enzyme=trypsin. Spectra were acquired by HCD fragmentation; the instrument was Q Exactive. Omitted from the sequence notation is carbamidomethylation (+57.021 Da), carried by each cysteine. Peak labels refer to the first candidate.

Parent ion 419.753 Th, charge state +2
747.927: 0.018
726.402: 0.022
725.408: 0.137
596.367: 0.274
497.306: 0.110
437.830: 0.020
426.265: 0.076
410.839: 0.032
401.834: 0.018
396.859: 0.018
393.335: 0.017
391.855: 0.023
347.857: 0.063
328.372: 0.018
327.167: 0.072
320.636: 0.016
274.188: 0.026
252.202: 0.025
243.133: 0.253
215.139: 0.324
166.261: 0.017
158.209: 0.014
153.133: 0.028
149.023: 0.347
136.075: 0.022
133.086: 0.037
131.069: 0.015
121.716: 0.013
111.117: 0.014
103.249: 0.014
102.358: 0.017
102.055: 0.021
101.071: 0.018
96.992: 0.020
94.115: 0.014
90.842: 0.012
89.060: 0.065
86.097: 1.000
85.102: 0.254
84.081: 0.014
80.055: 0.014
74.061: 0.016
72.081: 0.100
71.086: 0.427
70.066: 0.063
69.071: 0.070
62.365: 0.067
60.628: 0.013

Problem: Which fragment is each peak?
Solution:
imm(V)	72.081
imm(L/I)	86.097
imm(E)	102.055
y1	153.133
a2	215.139
b2	243.133
y2	252.202
y4	426.265
y5	497.306
y6	596.367
y7	725.408

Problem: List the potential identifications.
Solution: IEVASSVK[+6.0201] (confidence 0.99)

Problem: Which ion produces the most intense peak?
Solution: At m/z 86.097 the ion is imm(L/I), which denotes the immonium ion of leucine or isoleucine.

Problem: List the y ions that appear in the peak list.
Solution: y1, y2, y4, y5, y6 and y7.

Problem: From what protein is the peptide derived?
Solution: Sarcoplasmic/endoplasmic reticulum calcium ATPase 2 (Atp2a2, O55143), residues 604 to 611.